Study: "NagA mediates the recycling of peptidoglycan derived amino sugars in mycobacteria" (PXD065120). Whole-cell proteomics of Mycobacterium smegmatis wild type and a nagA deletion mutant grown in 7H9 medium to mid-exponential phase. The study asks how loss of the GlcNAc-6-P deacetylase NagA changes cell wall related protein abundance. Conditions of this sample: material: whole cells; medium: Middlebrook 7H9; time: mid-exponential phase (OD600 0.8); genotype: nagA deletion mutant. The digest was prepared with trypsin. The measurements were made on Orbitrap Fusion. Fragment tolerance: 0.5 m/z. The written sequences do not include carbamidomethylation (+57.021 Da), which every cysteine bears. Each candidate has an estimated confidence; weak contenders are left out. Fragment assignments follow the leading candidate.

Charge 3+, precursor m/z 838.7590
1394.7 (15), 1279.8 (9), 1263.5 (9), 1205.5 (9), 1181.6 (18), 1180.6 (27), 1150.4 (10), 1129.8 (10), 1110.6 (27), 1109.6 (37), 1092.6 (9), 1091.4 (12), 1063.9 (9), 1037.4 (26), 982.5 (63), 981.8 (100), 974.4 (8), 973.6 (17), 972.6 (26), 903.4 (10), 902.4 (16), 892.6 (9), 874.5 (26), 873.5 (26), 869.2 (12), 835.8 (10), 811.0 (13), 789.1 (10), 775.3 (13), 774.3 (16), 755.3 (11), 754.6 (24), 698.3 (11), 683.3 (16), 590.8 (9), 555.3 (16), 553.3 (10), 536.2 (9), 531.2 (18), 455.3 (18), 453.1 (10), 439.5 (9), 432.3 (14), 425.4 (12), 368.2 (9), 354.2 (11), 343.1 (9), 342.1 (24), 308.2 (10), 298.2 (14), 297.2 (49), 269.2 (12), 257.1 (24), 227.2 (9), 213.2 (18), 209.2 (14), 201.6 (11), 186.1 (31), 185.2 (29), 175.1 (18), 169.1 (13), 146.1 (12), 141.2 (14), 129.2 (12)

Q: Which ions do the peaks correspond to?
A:
m/z 175.1: y1
m/z 774.3: y6
m/z 873.5: y7
m/z 972.6: y8
m/z 1109.6: y9
m/z 555.3: y9++
m/z 1180.6: y10
m/z 590.8: y10++
m/z 1279.8: y11
m/z 1394.7: y12
m/z 698.3: y12++
m/z 754.6: y13++
m/z 811.0: y14++
m/z 981.8: y17++
m/z 1129.8: y20++
m/z 129.2: b2
m/z 257.1: b3
m/z 354.2: b4
m/z 425.4: b5
m/z 553.3: b6
m/z 536.2: b6-NH3
m/z 973.6: y8 M+1
m/z 1110.6: y9 M+1
m/z 1181.6: y10 M+1

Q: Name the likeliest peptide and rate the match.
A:
  AGQPAQPEDLIDVAHVVTAYYTR [confident, 99%]

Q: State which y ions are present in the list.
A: y1, y6, y7, y8, y9, y10, y11, y12, y13, y14, y17 and y20.

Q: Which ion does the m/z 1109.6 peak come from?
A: The peak at m/z 1109.6 comes from y9, that is, the last 9 residues (HVVTAYYTR), charge 1+.

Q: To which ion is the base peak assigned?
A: The signal at m/z 981.8 corresponds to y17++, namely the last 17 residues (PEDLIDVAHVVTAYYTR), charge 2+.